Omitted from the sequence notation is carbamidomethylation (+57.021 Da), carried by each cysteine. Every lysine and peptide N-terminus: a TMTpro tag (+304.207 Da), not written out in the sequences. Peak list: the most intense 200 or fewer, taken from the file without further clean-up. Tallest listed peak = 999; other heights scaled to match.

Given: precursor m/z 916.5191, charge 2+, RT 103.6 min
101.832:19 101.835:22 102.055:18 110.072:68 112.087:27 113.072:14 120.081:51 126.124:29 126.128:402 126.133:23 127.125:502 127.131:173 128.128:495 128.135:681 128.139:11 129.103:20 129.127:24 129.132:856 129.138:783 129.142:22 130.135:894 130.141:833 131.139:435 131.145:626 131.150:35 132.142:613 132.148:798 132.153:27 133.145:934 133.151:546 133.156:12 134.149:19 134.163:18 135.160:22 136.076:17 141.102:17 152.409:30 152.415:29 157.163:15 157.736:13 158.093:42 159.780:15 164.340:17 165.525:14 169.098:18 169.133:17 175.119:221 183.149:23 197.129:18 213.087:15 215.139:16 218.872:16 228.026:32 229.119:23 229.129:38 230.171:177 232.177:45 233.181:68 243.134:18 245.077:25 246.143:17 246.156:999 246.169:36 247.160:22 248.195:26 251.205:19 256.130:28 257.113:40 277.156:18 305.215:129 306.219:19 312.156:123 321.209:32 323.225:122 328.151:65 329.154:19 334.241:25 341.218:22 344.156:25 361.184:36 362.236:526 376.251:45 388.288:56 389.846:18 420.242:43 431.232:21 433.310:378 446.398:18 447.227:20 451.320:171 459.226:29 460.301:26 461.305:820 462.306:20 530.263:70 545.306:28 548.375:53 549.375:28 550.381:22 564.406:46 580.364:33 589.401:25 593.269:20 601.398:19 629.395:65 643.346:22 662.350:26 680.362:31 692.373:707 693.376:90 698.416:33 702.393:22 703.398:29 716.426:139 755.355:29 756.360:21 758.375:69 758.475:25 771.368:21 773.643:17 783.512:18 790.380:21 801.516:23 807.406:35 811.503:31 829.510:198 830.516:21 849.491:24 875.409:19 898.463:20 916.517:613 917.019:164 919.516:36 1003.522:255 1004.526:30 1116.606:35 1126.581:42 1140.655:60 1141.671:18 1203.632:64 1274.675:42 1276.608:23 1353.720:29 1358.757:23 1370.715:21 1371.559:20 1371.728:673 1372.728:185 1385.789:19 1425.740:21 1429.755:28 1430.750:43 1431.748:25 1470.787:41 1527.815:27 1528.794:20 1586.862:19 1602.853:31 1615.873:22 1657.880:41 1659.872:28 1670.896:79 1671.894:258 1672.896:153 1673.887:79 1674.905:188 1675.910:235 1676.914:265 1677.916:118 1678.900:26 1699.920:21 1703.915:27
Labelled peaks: 175.119 y1+ +R, 246.156 y2+ +A, 361.184 y3+ +D, 545.306 y5+ +AI, 692.373 y6+ +F, 807.406 y7+ +D, 1003.522 y9+ +PV, 1116.606 y10+ +L, 1203.632 y11+ +S, 1274.675 y12+ +A, 1371.728 y13+ +P, 1470.787 y14+ +V, 362.236 b1+ +G, 461.305 b2+ +V, 629.395 b4+ +PA, 716.426 b5+ +S, 829.510 b6+ +L, 1140.655 b9+ +PVD, 1358.757 b11+ +FA, 1586.862 b13+ +ID, 158.093 y1-NH3+, 229.129 y2-NH3+, 344.156 y3-NH3+, 790.380 y7-NH3+, 1353.720 y13-H2O+, 698.416 b5-H2O+, 811.503 b6-H2O+, 334.241 a1+, 433.310 a2+, 601.398 a4+, 801.516 a6+, 916.517 prec++, 141.102 int(PA-CO), 169.098 int(PA), 169.133 int(VP-CO), 197.129 int(VP), 229.119 int(ID), 256.130 int(PAS), 312.156 int(PVD), 447.227 int(DFAI), 459.226 int(PVDF), 530.263 int(PVDFA), 643.346 int(PVDFAI), 112.087 imm(R-NH3), 120.081 imm(F), 305.215 cleaved tag, 126.124 tag reporter, 126.128 tag reporter, 126.133 tag reporter, 127.125 tag reporter, 127.131 tag reporter, 128.128 tag reporter, 128.135 tag reporter, 128.139 tag reporter, 129.127 tag reporter, 129.132 tag reporter, 129.138 tag reporter, 129.142 tag reporter, 130.135 tag reporter, 130.141 tag reporter, 131.139 tag reporter, 131.145 tag reporter, 131.150 tag reporter, 132.142 tag reporter, 132.148 tag reporter, 132.153 tag reporter, 133.145 tag reporter, 133.151 tag reporter, 133.156 tag reporter, 134.149 tag reporter, 135.160 tag reporter, 247.160 y2+ 13C, 306.219 cleaved tag 13C, 462.306 b2+ 13C, 693.376 y6+ 13C, 830.516 b6+ 13C, 917.019 prec++ 13C, 1004.526 y9+ 13C, 1372.728 y13+ 13C
Leading candidate: GVPASLPVDFAIDAR
Confidence in the match: 99%
Alternative assignments: n/a
Mass error: +3.9 ppm
Protein: Filamin-B (FLNB, O75369)
Position in protein: 1531-1545
Measured neutral mass: 1831.024 Da

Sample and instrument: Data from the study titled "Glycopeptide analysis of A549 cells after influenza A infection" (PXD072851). Host proteins cross-linked to influenza A haemagglutinin were knocked down by siRNA in A549 cells, and the effect on the host proteome and on haemagglutinin glycosylation after infection was measured. Full proteome and glycopeptide-enriched samples were TMT-labelled, pooled and pre-fractionated before LC-MS/MS; these runs are full-proteome fractions of one TMT set. Experimental condition: organism: Homo sapiens; influenza A virus; strain: A549; material: cells; fraction: F13. The protease here was trypsin. MS/MS fragmentation: HCD.